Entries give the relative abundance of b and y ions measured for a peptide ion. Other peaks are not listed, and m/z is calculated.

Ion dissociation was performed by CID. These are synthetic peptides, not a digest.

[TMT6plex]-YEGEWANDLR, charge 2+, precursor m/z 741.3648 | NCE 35
288.203 589 y2
393.234 50 b1
517.273 10 y4
522.276 120 b2
579.298 20 b3
588.310 20 y5
708.340 190 b4
774.389 120 y6
894.419 70 b5
960.453 110 y8
965.457 70 b6
1079.500 30 b7
1089.496 70 y9
1194.526 999 b8
1307.611 60 b9

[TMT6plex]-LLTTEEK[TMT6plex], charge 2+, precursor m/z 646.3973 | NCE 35
343.254 749 b1
376.276 410 y1
456.338 549 b2
505.318 490 y2
557.386 320 b3
634.361 210 y3
658.434 80 b4
735.409 490 y4
787.476 370 b5
836.456 959 y5
916.519 330 b6
949.540 999 y6

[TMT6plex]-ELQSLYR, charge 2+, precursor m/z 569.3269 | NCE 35
175.119 191 y1
338.182 59 y2
359.213 411 b1
451.266 59 y3
472.297 250 b2
538.298 338 y4
600.355 367 b3
666.357 118 y5
687.387 646 b4
779.441 558 y6
800.472 999 b5
963.535 558 b6

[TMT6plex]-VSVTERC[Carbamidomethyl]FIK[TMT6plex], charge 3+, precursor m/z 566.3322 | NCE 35
188.642 13 y1²⁺
329.239 120 b1
376.276 519 y1
416.271 67 b2
451.269 413 b6²⁺
476.784 972 y5²⁺
489.360 346 y2
515.339 133 b3
531.284 999 b7²⁺
541.305 40 y6²⁺
591.829 67 y7²⁺
604.818 173 b8²⁺
616.387 120 b4
636.428 266 y3
641.363 80 y8²⁺
661.360 280 b9²⁺
684.879 639 y9²⁺
745.429 346 b5
796.459 320 y4

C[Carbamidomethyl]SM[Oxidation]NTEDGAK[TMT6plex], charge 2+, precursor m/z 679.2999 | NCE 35
248.070 60 b2
376.276 999 y1
395.105 120 b3
425.229 10 y6²⁺
447.313 230 y2
482.251 20 y7²⁺
504.334 659 y3
509.148 180 b4
555.769 170 y8²⁺
599.285 80 y9²⁺
610.196 180 b5
619.361 599 y4
739.239 70 b6
748.404 609 y5
849.452 270 y6
854.266 170 b7
911.287 40 b8
963.494 190 y7
982.324 240 b9
1110.530 50 y8

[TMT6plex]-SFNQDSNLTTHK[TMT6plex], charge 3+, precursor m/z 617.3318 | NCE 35
188.642 13 y1²⁺
257.171 230 y2²⁺
307.695 77 y3²⁺
317.202 77 b1
358.219 205 y4²⁺
376.276 999 y1
414.761 102 y5²⁺
464.271 141 b2
471.782 90 y6²⁺
513.335 807 y2
515.298 653 y7²⁺
572.812 166 y8²⁺
578.314 371 b3
636.841 64 y9²⁺
693.862 51 y10²⁺
706.372 154 b4
715.430 563 y4
737.860 205 b11²⁺
767.397 51 y11²⁺
821.399 538 b5
828.514 64 y5
908.431 102 b6
942.557 38 y6
1022.474 295 b7
1135.558 154 b8
1236.606 38 b9
1337.653 38 b10

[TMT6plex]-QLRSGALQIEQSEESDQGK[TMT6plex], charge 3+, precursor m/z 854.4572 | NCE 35
358.229 30 b1
376.276 60 y1
421.756 20 b6²⁺
433.297 200 y2
471.313 20 b2
478.298 20 b7²⁺
542.327 350 b8²⁺
561.356 400 y3
598.869 130 b9²⁺
627.414 30 b3
663.391 589 b10²⁺
676.383 170 y4
727.420 450 b11²⁺
739.862 10 y11²⁺
763.415 370 y5
771.467 230 b5
835.457 280 b13²⁺
842.505 90 b6
892.457 230 y6
899.978 549 b14²⁺
943.495 180 b15²⁺
955.589 100 b7
1001.008 999 b16²⁺
1021.500 140 y7
1046.029 30 y17²⁺
1065.037 260 b17²⁺
1083.647 120 b8
1093.548 90 b18²⁺
1102.571 120 y18²⁺
1108.532 250 y8
1196.731 90 b9
1236.591 90 y9
1325.774 90 b10
1365.633 80 y10
1453.832 40 b11
1478.717 30 y11
1540.865 10 b12

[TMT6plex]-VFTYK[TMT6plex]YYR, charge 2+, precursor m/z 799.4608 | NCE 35
329.239 350 b1
338.182 40 y2
476.307 170 b2
501.246 130 y3
511.287 130 y5²⁺
549.342 120 b5²⁺
561.811 30 y6²⁺
577.355 120 b3
630.873 180 b6²⁺
635.345 190 y7²⁺
712.405 549 b7²⁺
740.418 150 b4
858.503 120 y4
1021.567 140 y5
1097.676 120 b5
1122.615 370 y6
1260.739 70 b6
1269.683 999 y7
1423.803 370 b7

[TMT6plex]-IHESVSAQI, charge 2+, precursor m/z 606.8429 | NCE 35
260.160 50 y2
331.198 20 y3
343.254 20 b1
348.698 20 b4²⁺
398.232 50 b5²⁺
418.230 30 y4
441.748 80 b6²⁺
477.266 80 b7²⁺
480.313 40 b2
517.298 20 y5
541.296 999 b8²⁺
696.388 40 b4
733.373 10 y7
795.456 190 b5
882.488 60 b6
953.525 200 b7

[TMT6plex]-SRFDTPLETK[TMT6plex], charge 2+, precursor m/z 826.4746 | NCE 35
376.276 70 y1
473.303 40 b2
477.323 210 y2
588.317 40 b8²⁺
606.366 60 y3
620.372 20 b3
638.840 50 b9²⁺
668.377 20 y9²⁺
719.450 60 y4
735.399 999 b4
816.503 120 y5
836.446 30 b5
917.551 799 y6
1032.578 40 y7
1046.583 40 b7
1175.626 190 b8
1179.646 50 y8
1276.673 30 b9

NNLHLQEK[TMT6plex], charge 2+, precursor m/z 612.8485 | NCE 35
229.093 150 b2
342.177 210 b3
373.734 40 y4²⁺
376.276 500 y1
425.214 20 b7²⁺
442.264 739 y5²⁺
479.236 450 b4
498.806 519 y6²⁺
505.318 529 y2
555.827 160 y7²⁺
592.320 919 b5
633.377 999 y3
720.379 200 b6
746.461 909 y4
849.421 180 b7
883.520 619 y5
996.604 60 y6

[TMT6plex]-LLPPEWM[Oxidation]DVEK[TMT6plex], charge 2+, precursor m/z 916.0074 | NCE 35
343.254 330 b1
376.276 110 y1
456.338 869 b2
505.318 60 y2
553.391 30 b3
604.387 300 y3
639.815 20 y8²⁺
688.342 529 y9²⁺
719.414 60 y4
744.884 80 y10²⁺
779.486 110 b5
866.449 40 y5
965.566 30 b6
1052.528 70 y6
1112.601 20 b7
1181.571 20 y7
1227.628 160 b8
1278.624 80 y8
1326.697 20 b9
1375.677 999 y9
1455.739 50 b10
1488.761 90 y10

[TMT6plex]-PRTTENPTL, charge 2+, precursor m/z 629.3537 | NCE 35
233.150 10 y2
330.202 90 y3
343.213 10 b4²⁺
407.735 80 b5²⁺
444.245 20 y4
464.756 340 b6²⁺
466.246 20 y8²⁺
483.324 20 b2
513.282 170 b7²⁺
563.806 490 b8²⁺
573.288 659 y5
584.372 40 b3
685.419 20 b4
814.462 80 b5
928.505 290 b6
931.484 999 y8

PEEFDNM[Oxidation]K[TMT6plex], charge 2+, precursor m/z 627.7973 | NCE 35
227.103 293 b2
356.145 444 b3
376.276 793 y1
450.228 119 y5²⁺
503.214 278 b4
514.750 119 y6²⁺
523.311 444 y2
579.271 151 y7²⁺
618.241 999 b5
637.354 587 y3
732.284 111 b6
752.381 714 y4
879.319 119 b7
899.449 714 y5
1028.492 420 y6
1157.535 32 y7